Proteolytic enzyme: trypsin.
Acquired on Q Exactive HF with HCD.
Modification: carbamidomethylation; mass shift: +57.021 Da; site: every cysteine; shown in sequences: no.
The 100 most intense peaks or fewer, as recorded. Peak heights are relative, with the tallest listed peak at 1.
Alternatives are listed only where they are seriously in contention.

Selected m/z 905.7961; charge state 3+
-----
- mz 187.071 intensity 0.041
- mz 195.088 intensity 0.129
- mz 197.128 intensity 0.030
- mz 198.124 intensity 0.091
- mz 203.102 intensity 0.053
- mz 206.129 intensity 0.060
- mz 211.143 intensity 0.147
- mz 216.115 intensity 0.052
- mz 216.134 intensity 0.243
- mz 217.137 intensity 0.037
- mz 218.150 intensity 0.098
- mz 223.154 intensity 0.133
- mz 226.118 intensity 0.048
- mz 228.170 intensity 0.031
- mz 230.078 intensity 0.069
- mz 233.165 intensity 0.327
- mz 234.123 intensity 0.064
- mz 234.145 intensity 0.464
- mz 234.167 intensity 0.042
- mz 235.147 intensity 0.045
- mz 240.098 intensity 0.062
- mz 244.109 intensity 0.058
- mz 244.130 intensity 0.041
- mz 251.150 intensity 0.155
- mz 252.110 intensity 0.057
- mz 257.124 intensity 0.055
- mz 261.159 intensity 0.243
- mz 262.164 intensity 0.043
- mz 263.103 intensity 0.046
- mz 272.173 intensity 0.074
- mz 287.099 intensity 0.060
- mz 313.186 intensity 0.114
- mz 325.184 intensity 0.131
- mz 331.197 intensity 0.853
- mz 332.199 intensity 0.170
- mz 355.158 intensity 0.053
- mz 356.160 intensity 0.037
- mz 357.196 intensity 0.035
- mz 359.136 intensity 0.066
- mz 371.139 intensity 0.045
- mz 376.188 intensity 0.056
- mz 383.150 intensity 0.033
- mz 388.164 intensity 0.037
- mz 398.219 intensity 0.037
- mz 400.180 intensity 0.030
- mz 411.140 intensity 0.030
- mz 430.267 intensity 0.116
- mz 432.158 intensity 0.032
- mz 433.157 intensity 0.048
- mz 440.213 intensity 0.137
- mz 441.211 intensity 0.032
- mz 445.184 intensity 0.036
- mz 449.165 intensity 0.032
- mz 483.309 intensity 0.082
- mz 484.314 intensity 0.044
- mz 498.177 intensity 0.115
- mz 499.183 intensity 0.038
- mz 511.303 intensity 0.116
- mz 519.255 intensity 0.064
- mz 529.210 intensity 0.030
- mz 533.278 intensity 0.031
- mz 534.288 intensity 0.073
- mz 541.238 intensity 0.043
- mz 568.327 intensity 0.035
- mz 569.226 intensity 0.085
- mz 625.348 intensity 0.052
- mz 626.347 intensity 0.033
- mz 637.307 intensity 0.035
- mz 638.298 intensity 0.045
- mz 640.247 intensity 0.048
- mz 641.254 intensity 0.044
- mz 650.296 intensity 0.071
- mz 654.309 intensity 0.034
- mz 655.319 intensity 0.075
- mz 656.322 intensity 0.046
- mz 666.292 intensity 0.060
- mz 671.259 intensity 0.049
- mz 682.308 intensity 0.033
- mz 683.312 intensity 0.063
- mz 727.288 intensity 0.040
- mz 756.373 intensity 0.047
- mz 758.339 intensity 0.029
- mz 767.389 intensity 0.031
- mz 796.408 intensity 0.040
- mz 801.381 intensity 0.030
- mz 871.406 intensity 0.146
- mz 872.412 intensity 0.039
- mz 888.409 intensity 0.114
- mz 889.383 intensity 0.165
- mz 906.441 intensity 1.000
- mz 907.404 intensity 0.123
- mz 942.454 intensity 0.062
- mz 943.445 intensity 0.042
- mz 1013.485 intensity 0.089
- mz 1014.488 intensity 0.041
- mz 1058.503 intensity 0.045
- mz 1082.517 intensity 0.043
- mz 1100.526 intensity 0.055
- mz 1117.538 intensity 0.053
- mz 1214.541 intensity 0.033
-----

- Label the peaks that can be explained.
  234.145 y2 | 331.197 y3 | 430.267 y4 | 261.159 b2 | 511.303 b4 | 568.327 b5 | 625.348 b6 | 756.373 b7 | 871.406 b8 | 942.454 b9 | 1013.485 b10 | 1100.526 b11 | 216.134 y2-H2O | 313.186 y3-H2O | 1082.517 b11-H2O | 233.165 a2 | 483.309 a4 | 252.110 internal HGG | 287.099 internal NDG | 325.184 internal PLN | 359.136 internal DGW | 376.188 internal LFD | 383.150 internal HGGM | 398.219 internal FLH | 400.180 internal LNDG | 440.213 internal PLND | 683.312 internal PLNDGW | 217.137 y2-H2O isotope | 234.167 a2 isotope | 235.147 y2 isotope | 262.164 b2 isotope | 332.199 y3 isotope | 484.314 a4 isotope | 626.347 b6 isotope | 872.412 b8 isotope | 1014.488 b10 isotope

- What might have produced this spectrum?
  1) LFLHGGMDAASKPLNDGWLFDVPSK, probability 99%

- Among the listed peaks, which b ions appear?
  b2, b4, b5, b6, b7, b8, b9, b10 and b11.

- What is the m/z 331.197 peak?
  The ion y3 accounts for m/z 331.197: the last 3 residues (PSK), charge 1+.

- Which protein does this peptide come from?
  Dynein alpha chain, flagellar outer arm (ODA11, Q39610), residues 865 to 889 (shared; other genes: 1).

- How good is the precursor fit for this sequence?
  By calculation the m/z is 905.7915, which means an error of +5.1 ppm.